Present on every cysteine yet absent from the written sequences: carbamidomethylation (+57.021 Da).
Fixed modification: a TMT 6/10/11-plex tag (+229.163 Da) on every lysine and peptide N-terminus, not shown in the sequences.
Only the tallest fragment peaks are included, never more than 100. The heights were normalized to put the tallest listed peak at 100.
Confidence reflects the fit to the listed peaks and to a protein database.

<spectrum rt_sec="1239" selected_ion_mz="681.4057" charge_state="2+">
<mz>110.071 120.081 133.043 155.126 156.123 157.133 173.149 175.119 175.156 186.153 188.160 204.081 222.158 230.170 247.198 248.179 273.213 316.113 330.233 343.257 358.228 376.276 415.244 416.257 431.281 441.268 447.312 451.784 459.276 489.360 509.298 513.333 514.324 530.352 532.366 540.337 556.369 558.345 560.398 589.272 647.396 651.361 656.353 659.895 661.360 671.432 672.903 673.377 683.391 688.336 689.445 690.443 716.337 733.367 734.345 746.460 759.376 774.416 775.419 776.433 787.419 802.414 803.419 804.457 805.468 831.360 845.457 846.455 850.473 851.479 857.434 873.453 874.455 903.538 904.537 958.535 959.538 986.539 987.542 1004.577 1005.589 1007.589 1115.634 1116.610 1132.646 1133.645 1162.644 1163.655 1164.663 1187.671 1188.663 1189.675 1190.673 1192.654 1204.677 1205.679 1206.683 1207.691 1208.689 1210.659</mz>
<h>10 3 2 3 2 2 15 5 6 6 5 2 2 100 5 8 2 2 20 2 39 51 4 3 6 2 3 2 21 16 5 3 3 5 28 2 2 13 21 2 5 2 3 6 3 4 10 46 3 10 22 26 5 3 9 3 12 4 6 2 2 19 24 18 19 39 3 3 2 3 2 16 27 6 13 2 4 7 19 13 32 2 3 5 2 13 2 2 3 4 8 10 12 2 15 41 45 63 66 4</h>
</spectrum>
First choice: QTVDEALK
ID confidence: confident
Other possibilities: none found
PTMs: only the fixed ones; Calculated monoisotopic mass: 1360.7968 Da; Explained intensity: 39%; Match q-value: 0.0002; Taxon: Escherichia coli; Precursor neutral mass: 1360.797 Da
Fragment matches:
230.170: whole tag
316.113: int DEA
330.233: a1
358.228: b1
376.276: y1
431.281: a2
441.268: b2-H2O
459.276: b2
489.360: y2
530.352: a3
540.337: b3-H2O
558.345: b3
560.398: y3
656.353: b4-NH3
671.432: y4-H2O
673.377: b4
689.445: y4
774.416: a5
802.414: b5
804.457: y5
845.457: a6
846.455: a6 13C
873.453: b6
903.538: y6
986.539: b7
1004.577: y7

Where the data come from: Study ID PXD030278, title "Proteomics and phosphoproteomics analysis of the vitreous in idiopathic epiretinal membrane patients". This sample is of Homo sapiens origin. The sample: material: vitreous humor. Enzyme used for proteolysis: trypsin. Peptides were fragmented with HCD and the spectra were recorded on Orbitrap Exploris 480.